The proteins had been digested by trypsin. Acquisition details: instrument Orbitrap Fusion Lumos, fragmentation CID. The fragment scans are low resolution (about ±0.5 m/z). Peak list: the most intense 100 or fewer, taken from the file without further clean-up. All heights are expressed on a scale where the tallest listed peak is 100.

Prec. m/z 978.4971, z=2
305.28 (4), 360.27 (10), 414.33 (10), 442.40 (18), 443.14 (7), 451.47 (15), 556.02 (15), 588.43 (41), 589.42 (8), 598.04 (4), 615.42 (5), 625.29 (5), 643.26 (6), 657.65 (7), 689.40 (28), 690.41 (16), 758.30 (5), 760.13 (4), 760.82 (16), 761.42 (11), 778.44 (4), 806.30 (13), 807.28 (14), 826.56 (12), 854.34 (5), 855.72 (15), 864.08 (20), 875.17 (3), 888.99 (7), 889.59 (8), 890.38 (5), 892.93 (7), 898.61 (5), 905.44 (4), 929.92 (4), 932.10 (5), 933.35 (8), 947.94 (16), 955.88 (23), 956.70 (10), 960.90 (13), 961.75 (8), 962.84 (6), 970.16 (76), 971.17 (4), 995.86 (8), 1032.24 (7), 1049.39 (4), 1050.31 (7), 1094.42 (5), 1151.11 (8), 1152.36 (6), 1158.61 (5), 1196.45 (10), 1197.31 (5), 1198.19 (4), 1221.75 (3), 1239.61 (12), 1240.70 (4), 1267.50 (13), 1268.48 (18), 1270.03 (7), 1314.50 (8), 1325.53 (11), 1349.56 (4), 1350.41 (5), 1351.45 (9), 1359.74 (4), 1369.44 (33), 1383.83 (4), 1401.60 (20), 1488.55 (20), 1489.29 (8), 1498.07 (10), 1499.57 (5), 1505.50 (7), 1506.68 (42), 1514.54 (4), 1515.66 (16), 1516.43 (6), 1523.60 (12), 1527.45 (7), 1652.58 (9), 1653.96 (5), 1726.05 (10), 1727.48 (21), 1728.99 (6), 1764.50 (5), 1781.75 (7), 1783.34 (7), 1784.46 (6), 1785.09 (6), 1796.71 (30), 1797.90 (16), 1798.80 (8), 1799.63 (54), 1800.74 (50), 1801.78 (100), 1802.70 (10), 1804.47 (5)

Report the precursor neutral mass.
Result 1954.980 Da; calc: (m/z − 1.00728) × 2.

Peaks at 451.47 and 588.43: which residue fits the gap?
The residue matching the gap of 136.96 is histidine (H), residue mass 137.06.

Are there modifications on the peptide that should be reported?
Yes, it has a TMTpro tag on the N-terminus, carbamidomethylation on C6 and a TMTpro tag on K11.

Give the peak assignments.
451.47 [y1+ +K(tmtpro)], 588.43 [y2+ +H], 689.40 [y3+ +T], 442.40 [b1+ +(tmtpro)-H], 643.26 [b3+ +NS], 806.30 [b4+ +Y], 1196.45 [b7+ +TC(cam)E], 1267.50 [b8+ +A], 1383.83 [y9-NH3+], 414.33 [a1+], 615.42 [a3+], 778.44 [a4+], 1239.61 [a8+], 589.42 [y2+ 13C], 690.41 [y3+ 13C], 1197.31 [b7+ 13C]

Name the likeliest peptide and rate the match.
(tmtpro)-HNSYTC(cam)EATHK(tmtpro), 0.99

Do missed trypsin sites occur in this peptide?
The peptide contains none.

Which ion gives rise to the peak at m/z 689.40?
That's y3+ at m/z 689.40, in other words the last 3 residues (THK), charge 1+.

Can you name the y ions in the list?
y1, y2 and y3.